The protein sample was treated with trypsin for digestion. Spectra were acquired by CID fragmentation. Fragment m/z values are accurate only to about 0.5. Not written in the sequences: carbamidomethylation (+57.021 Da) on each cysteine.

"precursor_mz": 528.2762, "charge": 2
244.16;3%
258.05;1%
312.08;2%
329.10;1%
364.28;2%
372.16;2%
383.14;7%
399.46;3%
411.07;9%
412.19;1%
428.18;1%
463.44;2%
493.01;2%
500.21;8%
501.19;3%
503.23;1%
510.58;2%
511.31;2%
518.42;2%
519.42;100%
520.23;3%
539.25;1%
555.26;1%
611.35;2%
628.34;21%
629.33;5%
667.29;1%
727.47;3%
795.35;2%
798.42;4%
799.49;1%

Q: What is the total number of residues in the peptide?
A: Residue count: 9.

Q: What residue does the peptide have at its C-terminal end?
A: The residue is lysine (K).

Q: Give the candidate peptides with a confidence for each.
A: QEAVQQQPK
Estimated confidence: confident, 99%

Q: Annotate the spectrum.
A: y2+ +PK (244.16), y3+ +Q (372.16), y4+ +Q (500.21), y5+ +Q (628.34), y6+ +V (727.47), y6++ (364.28), y7+ +A (798.42), b4+ (428.18), y5-NH3+ (611.35), b3-NH3+ (312.08), b4-NH3+ (411.07), b7-NH3+ (795.35), parent-H2O++ (519.42), b4-NH3+ M+1 (412.19), y4+ M+1 (501.19), y5+ M+1 (629.33), y7+ M+1 (799.49)

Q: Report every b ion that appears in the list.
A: b4.

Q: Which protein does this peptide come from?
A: Cell wall-binding protein YocH (yocH, O34669), residues 156 to 164.

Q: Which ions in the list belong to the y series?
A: y2, y3, y4, y5, y6 and y7.